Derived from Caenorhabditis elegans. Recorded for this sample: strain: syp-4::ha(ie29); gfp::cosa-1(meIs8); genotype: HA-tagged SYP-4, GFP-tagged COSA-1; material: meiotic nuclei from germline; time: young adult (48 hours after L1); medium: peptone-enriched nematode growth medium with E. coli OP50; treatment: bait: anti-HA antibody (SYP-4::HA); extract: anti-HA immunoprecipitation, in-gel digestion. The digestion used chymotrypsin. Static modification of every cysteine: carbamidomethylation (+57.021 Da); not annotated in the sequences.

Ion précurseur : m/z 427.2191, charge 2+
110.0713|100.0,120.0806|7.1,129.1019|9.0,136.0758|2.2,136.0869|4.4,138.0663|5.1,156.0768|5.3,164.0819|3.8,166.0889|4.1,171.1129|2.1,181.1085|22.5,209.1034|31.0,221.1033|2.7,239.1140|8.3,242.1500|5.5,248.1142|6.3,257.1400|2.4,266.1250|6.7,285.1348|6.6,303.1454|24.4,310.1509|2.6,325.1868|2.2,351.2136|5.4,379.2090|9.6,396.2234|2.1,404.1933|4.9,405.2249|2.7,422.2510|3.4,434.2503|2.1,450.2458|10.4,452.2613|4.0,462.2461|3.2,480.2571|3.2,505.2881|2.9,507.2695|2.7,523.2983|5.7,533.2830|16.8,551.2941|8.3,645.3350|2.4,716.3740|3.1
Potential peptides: {"HAGLATHF": "confident"}
Modified residues: none
Calculated monoisotopic mass: 852.4242 Da
Precursor error: -0.7 ppm
Intensity explained: 84%
Cleavages seen: 7 of 7
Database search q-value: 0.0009
Protein match: 3-hydroxyisobutyryl-CoA hydrolase, mitochondrial (hach-1, Q19278)
Location: 212-219
Organism: Caenorhabditis elegans
Precursor neutral mass: 852.424 Da
Peak assignments: 166.0889 y1; 303.1454 y2; 404.1933 y3; 645.3350 y6; 716.3740 y7; 209.1034 b2; 266.1250 b3; 379.2090 b4; 450.2458 b5; 551.2941 b6; 285.1348 y2-H2O; 248.1142 b3-H2O; 533.2830 b6-H2O; 181.1085 a2; 351.2136 a4; 422.2510 a5; 523.2983 a6; 171.1129 internal-GL; 221.1033 internal-TH-H2O; 239.1140 internal-TH; 242.1500 internal-AGL; 310.1509 internal-ATH; 110.0713 imm. H; 120.0806 imm. F